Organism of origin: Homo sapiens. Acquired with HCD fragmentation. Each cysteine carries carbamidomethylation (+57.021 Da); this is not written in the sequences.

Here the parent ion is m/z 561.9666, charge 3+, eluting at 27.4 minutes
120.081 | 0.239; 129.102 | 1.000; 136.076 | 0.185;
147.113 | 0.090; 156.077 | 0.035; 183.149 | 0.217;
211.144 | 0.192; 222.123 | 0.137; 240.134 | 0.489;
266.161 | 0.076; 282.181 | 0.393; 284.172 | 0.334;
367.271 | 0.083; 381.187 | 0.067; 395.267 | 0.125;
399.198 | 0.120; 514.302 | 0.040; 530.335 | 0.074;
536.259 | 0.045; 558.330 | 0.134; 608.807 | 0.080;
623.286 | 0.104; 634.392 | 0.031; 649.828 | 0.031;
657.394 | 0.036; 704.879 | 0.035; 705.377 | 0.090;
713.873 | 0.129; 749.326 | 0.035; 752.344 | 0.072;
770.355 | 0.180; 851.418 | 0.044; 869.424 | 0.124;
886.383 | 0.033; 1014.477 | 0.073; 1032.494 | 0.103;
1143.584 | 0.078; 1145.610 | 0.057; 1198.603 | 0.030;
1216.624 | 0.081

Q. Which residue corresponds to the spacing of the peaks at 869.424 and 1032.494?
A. Between the peaks lies a gap of 163.070, matching tyrosine (Y), for which the residue mass is 163.063.

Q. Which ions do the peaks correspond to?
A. 120.081 -> imm. F, 129.102 -> y1-H2O, 136.076 -> imm. Y, 147.113 -> y1, 183.149 -> int PL-CO, 211.144 -> int PL, 240.134 -> b2-H2O, 266.161 -> y2-H2O, 282.181 -> int PLA, 284.172 -> y2, 381.187 -> y3-H2O, 395.267 -> int PLAL, 399.198 -> y3, 536.259 -> y4, 558.330 -> int PLALY, 608.807 -> y10²⁺, 623.286 -> y5, 634.392 -> b6-H2O, 657.394 -> int PLALYV, 704.879 -> y12-H2O²⁺, 705.377 -> y12-NH3²⁺, 713.873 -> y12²⁺, 752.344 -> y6-H2O, 770.355 -> y6, 851.418 -> y7-H2O, 869.424 -> y7, 1014.477 -> y8-H2O, 1032.494 -> y8, 1198.603 -> y10-H2O, 1216.624 -> y10

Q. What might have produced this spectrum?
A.
  EKPLALYVFSHN(+0.98)HK | confident, 99%

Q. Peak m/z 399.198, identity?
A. Assignment for m/z 399.198: y3, i.e. the last 3 residues (NHK), charge 1+.

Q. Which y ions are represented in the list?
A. y1, y2, y3, y4, y5, y6, y7, y8, y10 and y12.

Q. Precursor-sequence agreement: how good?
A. Taking 561.9666 as the calculated m/z, the error equals 0.0 ppm.